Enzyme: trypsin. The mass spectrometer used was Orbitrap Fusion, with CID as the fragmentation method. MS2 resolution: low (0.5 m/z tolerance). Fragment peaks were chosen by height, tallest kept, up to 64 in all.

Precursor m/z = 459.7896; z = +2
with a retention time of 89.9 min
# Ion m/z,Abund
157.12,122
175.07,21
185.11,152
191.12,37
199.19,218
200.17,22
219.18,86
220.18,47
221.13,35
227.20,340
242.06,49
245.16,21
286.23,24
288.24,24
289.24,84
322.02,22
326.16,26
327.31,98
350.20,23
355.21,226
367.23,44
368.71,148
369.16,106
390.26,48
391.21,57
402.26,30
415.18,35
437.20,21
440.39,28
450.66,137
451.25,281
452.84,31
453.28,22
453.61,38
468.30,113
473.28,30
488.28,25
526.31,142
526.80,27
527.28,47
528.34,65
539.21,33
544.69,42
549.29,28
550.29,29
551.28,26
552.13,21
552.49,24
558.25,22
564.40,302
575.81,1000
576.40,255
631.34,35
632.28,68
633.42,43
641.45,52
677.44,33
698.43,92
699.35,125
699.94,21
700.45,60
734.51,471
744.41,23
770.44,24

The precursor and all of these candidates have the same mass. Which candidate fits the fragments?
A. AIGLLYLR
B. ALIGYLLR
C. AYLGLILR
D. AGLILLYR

AIGLLYLR, candidate A.

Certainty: very high
Fragment ions:
m/z 157.12: a2 or y1-H2O
m/z 175.07: y1
m/z 185.11: b2
m/z 242.06: b3
m/z 288.24: y2
m/z 355.21: b4
m/z 450.66: precursor-H2O++
m/z 451.25: y3
m/z 468.30: b5
m/z 564.40: y4
m/z 631.34: b6
m/z 677.44: y5
m/z 734.51: y6
m/z 744.41: b7